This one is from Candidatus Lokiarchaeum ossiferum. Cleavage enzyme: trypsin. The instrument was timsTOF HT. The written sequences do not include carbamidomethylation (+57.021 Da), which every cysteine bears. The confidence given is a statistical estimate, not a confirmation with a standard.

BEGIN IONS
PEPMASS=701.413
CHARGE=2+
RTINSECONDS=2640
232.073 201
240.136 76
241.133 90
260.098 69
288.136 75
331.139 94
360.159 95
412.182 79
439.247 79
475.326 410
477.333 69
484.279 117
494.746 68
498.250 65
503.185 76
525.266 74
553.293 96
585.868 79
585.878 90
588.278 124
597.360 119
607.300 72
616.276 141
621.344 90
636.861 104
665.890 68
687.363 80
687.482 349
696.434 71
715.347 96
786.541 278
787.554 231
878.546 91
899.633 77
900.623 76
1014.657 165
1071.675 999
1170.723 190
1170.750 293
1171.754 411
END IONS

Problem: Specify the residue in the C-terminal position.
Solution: The residue is lysine (K).

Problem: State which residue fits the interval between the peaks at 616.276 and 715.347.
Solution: With a residue mass of 99.068, valine (V) matches the gap of 99.071.

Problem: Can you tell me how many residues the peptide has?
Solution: Its length is 13 residues.

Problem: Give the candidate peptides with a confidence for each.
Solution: ACVGDLVIVSIKK (high, 99%)

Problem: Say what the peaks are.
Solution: 232.073 (b2), 331.139 (b3), 475.326 (y4), 503.185 (b5), 585.878 (y11 2+), 588.278 (a6), 616.276 (b6), 665.890 (y12 2+), 687.482 (y6), 715.347 (b7), 786.541 (y7), 899.633 (y8), 1014.657 (y9), 1071.675 (y10), 1170.750 (y11), 1171.754 (y11 M+1)

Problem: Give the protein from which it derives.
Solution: Large ribosomal subunit protein uL14 (rpl14, A0ABY6HUT2), residues 57 to 69.

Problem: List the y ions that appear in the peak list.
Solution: y4, y6, y7, y8, y9, y10, y11 and y12.

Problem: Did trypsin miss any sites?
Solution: 1, on the C-terminal side of K12.